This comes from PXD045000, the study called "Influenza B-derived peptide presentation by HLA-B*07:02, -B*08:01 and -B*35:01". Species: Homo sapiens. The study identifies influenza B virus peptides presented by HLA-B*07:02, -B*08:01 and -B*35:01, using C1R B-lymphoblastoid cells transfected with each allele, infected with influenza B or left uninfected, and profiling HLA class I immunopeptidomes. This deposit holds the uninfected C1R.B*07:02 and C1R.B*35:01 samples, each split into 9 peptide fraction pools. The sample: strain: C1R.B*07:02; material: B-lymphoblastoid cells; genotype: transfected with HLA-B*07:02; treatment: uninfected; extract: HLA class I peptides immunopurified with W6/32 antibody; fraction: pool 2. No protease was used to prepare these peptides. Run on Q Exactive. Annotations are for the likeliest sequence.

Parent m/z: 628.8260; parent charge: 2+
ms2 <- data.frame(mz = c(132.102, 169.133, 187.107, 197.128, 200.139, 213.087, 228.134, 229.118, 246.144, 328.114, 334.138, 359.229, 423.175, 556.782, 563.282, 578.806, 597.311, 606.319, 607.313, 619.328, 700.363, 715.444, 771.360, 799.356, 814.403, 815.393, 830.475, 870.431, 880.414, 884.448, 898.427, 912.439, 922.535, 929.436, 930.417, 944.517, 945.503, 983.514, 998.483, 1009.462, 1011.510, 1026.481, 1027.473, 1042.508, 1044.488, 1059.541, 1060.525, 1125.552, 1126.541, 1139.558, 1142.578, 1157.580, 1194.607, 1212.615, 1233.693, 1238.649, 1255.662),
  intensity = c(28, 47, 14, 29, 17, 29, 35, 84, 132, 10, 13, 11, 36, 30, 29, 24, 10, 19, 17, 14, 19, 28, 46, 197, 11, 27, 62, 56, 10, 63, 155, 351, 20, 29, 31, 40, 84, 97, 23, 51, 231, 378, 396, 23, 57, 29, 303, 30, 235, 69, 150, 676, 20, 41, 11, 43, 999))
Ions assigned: {"132.102": "y1", "246.144": "y2", "359.229": "y3", "715.444": "y6", "830.475": "y7", "945.503": "y8", "1060.525": "y9", "1157.580": "y10", "197.128": "b2", "898.427": "b8", "1011.510": "b9", "1125.552": "b10", "563.282": "b10++", "228.134": "y2-H2O", "229.118": "y2-NH3", "1042.508": "y9-H2O", "1139.558": "y10-H2O", "880.414": "b8-H2O", "169.133": "a2", "870.431": "a8", "983.514": "a9", "328.114": "PDD internal"}
Assignment: VPDDDRSLINL (prob. 0.99)
Theoretical neutral mass: 1255.6408 Da
Error: -2.7 ppm
Bonds covered: 8 of 10
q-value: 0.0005
Species: Homo sapiens
Precursor neutral mass: 1255.637 Da
Stretches of unproven order: R6-L8